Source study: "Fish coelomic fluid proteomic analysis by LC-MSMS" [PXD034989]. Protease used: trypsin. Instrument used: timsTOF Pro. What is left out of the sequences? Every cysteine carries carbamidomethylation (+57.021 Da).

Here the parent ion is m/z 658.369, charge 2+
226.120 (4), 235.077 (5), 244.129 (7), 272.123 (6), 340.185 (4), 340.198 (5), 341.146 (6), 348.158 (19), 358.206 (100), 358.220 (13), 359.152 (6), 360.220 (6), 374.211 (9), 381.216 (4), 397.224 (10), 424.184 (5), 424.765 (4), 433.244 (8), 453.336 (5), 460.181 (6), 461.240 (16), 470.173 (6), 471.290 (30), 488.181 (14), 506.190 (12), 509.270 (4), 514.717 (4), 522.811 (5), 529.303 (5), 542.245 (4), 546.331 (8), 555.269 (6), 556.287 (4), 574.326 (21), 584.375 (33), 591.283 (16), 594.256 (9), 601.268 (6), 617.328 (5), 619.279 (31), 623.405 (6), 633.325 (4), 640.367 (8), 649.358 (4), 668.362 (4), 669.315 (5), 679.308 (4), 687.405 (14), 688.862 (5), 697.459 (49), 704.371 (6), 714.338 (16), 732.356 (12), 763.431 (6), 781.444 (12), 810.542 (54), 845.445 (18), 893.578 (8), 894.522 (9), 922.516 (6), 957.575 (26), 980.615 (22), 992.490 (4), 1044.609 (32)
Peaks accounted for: y3 +PNK (358.206), y4 +L (471.290), y5 +L (584.375), y6 +I (697.459), y7 +L (810.542), y8 +M[+15.9949] (957.575), y9 +S (1044.609), y9++ (522.811), b3 +DGV (272.123), b4 +S (359.152), b5 +M[+15.9949] (506.190), b6 +L (619.279), b7 +I (732.356), b8 +L (845.445), y3-H2O (340.198), y8-CH4SO (893.578), y9-CH4SO (980.615), b4-H2O (341.146), b5-H2O (488.181), b6-H2O (601.268), b7-CH4SO (668.362), b8-CH4SO (781.444), b9-CH4SO (894.522), a3 (244.129), a6 (591.283), precursor-H2O++ (649.358), int. SM[+15.9949]L (348.158), int. M[+15.9949]LI (374.211), int. SM[+15.9949]LI (461.240)
Sequence: DGVSM[+15.9949]LILLPNK
Estimated confidence: 99%
Elemental formula: C58H102N14O18S
Calculated mass: 1314.7217 Da
Intensity explained: 71%
Cleavages seen: 7 of 11
Precursor neutral mass: 1314.723 Da